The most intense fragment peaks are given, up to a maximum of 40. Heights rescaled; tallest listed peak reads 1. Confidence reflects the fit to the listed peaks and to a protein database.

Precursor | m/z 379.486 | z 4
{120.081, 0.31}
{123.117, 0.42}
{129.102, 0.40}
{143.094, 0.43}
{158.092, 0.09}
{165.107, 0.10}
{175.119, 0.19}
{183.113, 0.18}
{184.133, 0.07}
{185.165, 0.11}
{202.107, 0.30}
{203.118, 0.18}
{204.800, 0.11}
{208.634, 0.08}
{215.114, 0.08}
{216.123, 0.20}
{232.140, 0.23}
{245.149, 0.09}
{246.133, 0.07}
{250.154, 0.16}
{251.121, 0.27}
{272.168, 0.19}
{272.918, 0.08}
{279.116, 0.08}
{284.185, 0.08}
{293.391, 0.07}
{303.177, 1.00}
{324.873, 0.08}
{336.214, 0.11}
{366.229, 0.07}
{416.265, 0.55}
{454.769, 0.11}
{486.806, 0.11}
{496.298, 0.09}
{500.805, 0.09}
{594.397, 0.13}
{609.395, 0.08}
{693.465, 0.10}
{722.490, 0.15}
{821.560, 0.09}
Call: FMKPGKVVLVLAGR (90%)
Monoisotopic mass: 1513.9167 Da; Share of listed intensity explained: 42%; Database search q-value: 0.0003; From protein: Large ribosomal subunit protein eL27 (RPL27, P61353); Protein's organism: Homo sapiens; Observed mass: 1513.915 Da
Interpreted peaks: 303.177 -> y3; 416.265 -> y4; 120.081 -> Imm-F; 251.121 -> a2; 232.140 -> y2; 175.119 -> y1; 594.397 -> int PGKVVL; 158.092 -> y1-NH3; 500.805 -> b9++; 215.114 -> y2-NH3; 208.634 -> y4++; 279.116 -> b2

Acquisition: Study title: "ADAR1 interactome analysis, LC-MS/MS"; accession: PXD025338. Sample organism: Homo sapiens. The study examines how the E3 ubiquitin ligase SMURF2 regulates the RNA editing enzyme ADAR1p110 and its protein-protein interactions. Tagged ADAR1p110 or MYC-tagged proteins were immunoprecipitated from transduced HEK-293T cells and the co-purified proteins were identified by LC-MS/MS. Transduced HEK-293T cells lysed in 1% NP-40; anti-FLAG or anti-MYC immunoprecipitation, urea wash and 8 M urea elution; LC-MS/MS on Q Exactive, searched as human isoforms database. Experimental condition: strain: HEK-293T; material: cells. Digestion enzyme: trypsin. Note that the data were acquired on Q Exactive with HCD fragmentation.